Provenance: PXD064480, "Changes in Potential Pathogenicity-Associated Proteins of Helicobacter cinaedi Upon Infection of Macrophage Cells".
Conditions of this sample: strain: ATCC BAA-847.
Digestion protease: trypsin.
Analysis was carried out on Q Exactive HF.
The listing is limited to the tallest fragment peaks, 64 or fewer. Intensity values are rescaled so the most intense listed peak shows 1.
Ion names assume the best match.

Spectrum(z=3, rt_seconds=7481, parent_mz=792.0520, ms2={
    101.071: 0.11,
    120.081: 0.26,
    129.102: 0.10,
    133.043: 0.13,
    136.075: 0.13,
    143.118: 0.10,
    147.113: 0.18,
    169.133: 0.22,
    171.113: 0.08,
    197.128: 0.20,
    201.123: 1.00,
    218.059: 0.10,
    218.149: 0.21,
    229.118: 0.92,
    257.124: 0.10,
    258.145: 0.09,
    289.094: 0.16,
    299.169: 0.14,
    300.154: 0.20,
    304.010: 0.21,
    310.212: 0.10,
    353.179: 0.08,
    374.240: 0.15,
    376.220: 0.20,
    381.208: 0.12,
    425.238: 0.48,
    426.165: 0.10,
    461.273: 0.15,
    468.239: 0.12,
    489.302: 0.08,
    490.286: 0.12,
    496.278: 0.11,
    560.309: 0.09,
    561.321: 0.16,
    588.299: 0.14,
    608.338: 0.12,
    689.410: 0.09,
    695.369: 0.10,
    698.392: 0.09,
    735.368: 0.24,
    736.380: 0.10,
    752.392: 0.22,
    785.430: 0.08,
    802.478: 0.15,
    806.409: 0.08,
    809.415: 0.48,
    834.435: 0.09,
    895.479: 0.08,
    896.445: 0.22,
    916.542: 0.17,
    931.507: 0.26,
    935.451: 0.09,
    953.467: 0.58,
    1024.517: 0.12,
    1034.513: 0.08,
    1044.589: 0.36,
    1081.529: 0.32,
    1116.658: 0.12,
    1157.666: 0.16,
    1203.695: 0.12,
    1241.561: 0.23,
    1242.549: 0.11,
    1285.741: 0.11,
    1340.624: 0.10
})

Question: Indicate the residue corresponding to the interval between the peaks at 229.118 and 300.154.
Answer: The difference is 71.036, which corresponds to alanine (A), residue mass 71.037.

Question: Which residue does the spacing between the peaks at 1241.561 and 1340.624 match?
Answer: The gap equals 99.063 and corresponds to valine (V), which has a residue mass of 99.068.

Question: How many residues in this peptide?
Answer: 24 amino acid residues.

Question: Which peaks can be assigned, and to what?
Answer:
a_2: 201.123
b_2: 229.118
y_11: 953.467
y_9: 809.415
int PVLD: 425.238
y_13: 1081.529
Imm-F: 120.081
y_8-17: 735.368
y_14: 1241.561
y_8: 752.392
y_10: 896.445
int PV-28: 169.133
y_2: 218.149
b_3: 300.154
int PV: 197.128
y_1: 147.113
int C[Carbamidomethyl]GA: 289.094
y_5: 461.273
y_4: 374.240
int PVLDY: 588.299
Imm-C(cam): 133.043
Imm-Y: 136.075
y_6: 608.338
b_5: 496.278
y_7: 695.369
int DYF: 426.165
int PVL: 310.212
int C[Carbamidomethyl]G: 218.059
y_1-18: 129.102
y_15: 1340.624
y_11-18: 935.451
b_9: 1034.513

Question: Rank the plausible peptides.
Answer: DLAPVLDYFVC[Carbamidomethyl]GAGSGGSFSGVAK [99%]
Probably co-isolated: GLQQLLEQIATLEK (2+), giving b_2 171.113, b_3 299.169, y_4 490.286, y_5 561.321, y_8 931.507, y_9 1044.589, y_11 1285.741